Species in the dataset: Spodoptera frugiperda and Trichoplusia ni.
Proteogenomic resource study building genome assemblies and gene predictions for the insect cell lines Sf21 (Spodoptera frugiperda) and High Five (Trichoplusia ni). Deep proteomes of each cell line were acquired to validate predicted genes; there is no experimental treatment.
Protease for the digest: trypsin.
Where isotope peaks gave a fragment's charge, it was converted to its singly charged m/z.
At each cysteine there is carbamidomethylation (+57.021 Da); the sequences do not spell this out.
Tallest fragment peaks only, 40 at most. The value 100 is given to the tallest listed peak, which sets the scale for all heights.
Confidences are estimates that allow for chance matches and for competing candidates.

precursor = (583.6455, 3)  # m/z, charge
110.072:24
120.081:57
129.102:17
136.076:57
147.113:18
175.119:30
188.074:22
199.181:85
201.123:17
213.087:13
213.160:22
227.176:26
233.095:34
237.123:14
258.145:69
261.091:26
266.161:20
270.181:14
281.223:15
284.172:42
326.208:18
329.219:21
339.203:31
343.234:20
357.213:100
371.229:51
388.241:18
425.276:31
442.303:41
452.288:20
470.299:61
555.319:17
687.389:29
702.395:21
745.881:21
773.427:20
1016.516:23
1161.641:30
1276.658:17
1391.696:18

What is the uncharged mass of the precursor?
1747.915 Da, where the mass equals 3 times (m/z − 1.00728).

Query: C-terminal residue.
It is lysine (K).

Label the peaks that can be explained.
y1 at 147.113; y2 at 284.172; y5 at 555.319; y6 at 702.395; y7 at 773.427; y9 at 1016.516; b2 at 227.176; y1-18 at 129.102; y2-18 at 266.161; a2 at 199.181; imm(H) at 110.072; imm(F) at 120.081; imm(Y) at 136.076

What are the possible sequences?
LLETYLNEAFSAIHK
Match probability: 99%